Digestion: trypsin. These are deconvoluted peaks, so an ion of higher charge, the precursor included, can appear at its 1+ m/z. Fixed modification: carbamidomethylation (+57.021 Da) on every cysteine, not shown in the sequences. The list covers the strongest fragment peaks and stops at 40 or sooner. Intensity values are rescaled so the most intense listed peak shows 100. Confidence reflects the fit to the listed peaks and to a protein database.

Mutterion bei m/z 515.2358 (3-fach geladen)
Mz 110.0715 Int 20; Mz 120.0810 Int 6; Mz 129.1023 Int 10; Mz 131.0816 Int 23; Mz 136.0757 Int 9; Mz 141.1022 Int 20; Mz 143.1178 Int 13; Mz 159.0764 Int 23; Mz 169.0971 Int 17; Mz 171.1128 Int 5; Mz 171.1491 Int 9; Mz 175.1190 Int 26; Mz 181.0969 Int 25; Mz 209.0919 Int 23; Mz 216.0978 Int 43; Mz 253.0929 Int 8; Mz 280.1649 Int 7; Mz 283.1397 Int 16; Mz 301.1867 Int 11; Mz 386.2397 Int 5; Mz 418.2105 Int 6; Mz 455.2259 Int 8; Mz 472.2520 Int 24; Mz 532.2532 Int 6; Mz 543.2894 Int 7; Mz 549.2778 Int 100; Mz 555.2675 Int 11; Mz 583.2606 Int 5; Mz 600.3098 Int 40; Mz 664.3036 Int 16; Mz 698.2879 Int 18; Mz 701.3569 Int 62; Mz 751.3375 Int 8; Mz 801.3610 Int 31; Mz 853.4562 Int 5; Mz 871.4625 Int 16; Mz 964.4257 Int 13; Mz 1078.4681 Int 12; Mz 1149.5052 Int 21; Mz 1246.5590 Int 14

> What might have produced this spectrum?
EPAPANYHDPNYR (99%)

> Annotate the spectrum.
- 175.1190: y1
- 549.2778: y4
- 664.3036: y5
- 801.3610: y6
- 964.4257: y7
- 1078.4681: y8
- 1149.5052: y9
- 1246.5590: y10
- 532.2532: y4-NH3
- 209.0919: b2-H2O
- 283.1397: internal PAN
- 583.2606: internal PANYH
- 698.2879: internal PANYHD
- 110.0715: immonium H
- 136.0757: immonium Y

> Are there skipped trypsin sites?
No missed cleavages.